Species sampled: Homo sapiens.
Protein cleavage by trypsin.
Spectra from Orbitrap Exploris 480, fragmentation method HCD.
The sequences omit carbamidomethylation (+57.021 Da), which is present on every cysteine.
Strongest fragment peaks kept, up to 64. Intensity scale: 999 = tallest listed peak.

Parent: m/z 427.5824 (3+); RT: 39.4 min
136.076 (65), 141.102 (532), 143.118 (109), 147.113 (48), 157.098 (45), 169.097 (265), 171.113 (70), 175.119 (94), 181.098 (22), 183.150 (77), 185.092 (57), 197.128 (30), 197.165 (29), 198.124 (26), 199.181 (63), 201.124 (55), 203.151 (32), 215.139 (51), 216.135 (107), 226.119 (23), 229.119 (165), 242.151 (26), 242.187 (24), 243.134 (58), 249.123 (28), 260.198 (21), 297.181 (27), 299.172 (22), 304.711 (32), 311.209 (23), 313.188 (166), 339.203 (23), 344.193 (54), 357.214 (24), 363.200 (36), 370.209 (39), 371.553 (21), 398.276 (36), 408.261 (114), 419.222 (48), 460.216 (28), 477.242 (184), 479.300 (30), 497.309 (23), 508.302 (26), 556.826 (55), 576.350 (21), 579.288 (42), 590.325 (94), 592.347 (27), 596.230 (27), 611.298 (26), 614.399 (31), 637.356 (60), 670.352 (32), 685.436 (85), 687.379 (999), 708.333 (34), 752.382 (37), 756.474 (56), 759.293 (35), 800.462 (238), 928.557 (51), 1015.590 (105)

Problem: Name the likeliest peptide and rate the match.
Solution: PAPSKLPINSTR, 99%

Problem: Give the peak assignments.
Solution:
141.102	a2
157.098	internal-PS-CO
169.097	b2
175.119	y1
185.092	internal-PS
198.124	internal-SK-H2O
216.135	internal-SK
242.187	internal-KL
313.188	internal-PSK
339.203	y9^3
344.193	y6^2
363.200	y3
371.553	y10^3
460.216	y4-NH3
477.242	y4
508.302	y9^2
556.826	y10^2
576.350	b6-H2O
590.325	y5
592.347	y11^2
670.352	y6-NH3
687.379	y6
800.462	y7
928.557	y8
1015.590	y9